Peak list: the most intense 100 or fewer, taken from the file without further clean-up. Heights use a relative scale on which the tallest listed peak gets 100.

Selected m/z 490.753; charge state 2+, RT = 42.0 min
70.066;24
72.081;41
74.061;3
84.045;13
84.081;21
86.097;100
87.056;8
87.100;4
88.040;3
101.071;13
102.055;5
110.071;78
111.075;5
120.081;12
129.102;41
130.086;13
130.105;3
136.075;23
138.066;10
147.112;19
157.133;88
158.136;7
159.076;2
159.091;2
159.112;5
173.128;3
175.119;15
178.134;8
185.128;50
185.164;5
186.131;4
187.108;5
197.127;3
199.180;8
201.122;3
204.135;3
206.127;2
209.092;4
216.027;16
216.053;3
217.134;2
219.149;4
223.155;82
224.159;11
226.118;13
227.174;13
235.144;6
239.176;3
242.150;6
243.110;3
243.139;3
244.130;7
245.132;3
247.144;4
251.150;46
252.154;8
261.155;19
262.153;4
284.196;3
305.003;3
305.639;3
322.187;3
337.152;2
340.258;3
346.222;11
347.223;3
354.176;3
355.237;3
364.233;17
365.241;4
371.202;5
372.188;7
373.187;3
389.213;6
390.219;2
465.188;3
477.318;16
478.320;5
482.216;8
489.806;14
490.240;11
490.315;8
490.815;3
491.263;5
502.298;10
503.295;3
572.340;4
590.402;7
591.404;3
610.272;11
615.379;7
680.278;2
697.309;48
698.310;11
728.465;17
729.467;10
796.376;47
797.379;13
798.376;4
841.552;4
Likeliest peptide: AIVSQC(cam)FR (confidence 99%)
Molecular formula: C42H69N13O12S; Explained intensity: 40%; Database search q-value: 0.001; Order not shown by the fragments: A1-I2
Interpreted peaks: 72.081 imm. V, 84.045 imm. Q-NH3, 86.097 imm. L/I, 87.100 imm. L/I+i, 101.071 imm. Q, 120.081 imm. F, 157.133 a2, 158.136 a2+i, 175.119 y1, 185.128 b2, 186.131 b2+i, 284.196 b3, 305.639 y4^2, 322.187 y2, 465.188 y3-NH3, 482.216 y3, 610.272 y4, 680.278 y5-NH3, 697.309 y5, 698.310 y5+i, 796.376 y6, 797.379 y6+i, 798.376 y6+2i

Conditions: Protease for the digest: trypsin. The instrument in this experiment was Q Exactive HF-X; ions were fragmented by HCD.